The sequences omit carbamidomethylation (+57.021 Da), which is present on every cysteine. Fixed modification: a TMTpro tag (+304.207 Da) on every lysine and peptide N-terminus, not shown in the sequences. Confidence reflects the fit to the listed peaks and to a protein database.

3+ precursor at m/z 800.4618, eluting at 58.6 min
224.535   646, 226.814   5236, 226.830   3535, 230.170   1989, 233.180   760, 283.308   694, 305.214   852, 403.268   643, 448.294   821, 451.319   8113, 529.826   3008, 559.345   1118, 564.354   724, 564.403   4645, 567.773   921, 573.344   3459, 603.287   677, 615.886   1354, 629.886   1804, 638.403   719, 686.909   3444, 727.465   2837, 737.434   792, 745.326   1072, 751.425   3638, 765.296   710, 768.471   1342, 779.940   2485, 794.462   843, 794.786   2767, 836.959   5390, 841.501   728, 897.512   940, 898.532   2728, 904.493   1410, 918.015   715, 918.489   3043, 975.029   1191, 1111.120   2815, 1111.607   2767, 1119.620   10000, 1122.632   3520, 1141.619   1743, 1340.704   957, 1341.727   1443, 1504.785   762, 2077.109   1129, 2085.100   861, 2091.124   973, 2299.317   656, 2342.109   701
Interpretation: GKTYSINEGNYIK
Est. probability: 0.99
Precursor error: -1.8 ppm
Share of listed intensity explained: 53%
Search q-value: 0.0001
Neutral mass: 2398.364 Da
Annotated peaks: y1 at 451.319, y2 at 564.403, y3 at 727.465, y4 at 841.501, y5 at 898.532, y7 at 1141.619, y9 at 1341.727, y10 at 1504.785, b3++ at 448.294, b4++ at 529.826, b5++ at 573.344, b6++ at 629.886, b7++ at 686.909, b8++ at 751.425, b9++ at 779.940, b10++ at 836.959, b11++ at 918.489, b12++ at 975.029, precursor-H2O+++ at 794.462, precursor-NH3+++ at 794.786, tag ion at 305.214

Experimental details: Proteins were subjected to digestion with trypsin. Source instrument: Orbitrap Fusion Lumos.